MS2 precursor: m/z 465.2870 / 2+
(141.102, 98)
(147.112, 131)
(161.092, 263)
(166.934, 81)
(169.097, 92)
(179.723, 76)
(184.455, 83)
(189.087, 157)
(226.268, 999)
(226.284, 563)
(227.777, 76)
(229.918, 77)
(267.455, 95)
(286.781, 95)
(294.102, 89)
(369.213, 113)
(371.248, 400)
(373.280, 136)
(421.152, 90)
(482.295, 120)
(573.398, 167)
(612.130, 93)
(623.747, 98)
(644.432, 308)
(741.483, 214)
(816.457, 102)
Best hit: TSPASILLK (0.99)
Modifications: none | Chemical formula: C42H76N10O13 | Calculated mass: 928.5593 Da | Mass error: +0.1 ppm | Backbone bonds with an ion: 5 of 8 | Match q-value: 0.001 | Taxon: Chlamydomonas reinhardtii | Stretches of unproven order: T1-S2, S5-I6
Annotated peaks: {"147.112": "y1", "373.280": "y3", "573.398": "y5", "644.432": "y6", "741.483": "y7", "371.248": "y7^2", "189.087": "b2", "161.092": "a2", "369.213": "int(PASI)", "482.295": "int(PASIL)"}

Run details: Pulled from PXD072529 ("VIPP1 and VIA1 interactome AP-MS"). Organisms in this study: Synechocystis sp. PCC 6803 and Chlamydomonas reinhardtii. Conditions of this sample: extract: co-immunoprecipitation eluate, in-gel trypsin digest. Digestion: trypsin. The spectra were recorded with HCD fragmentation.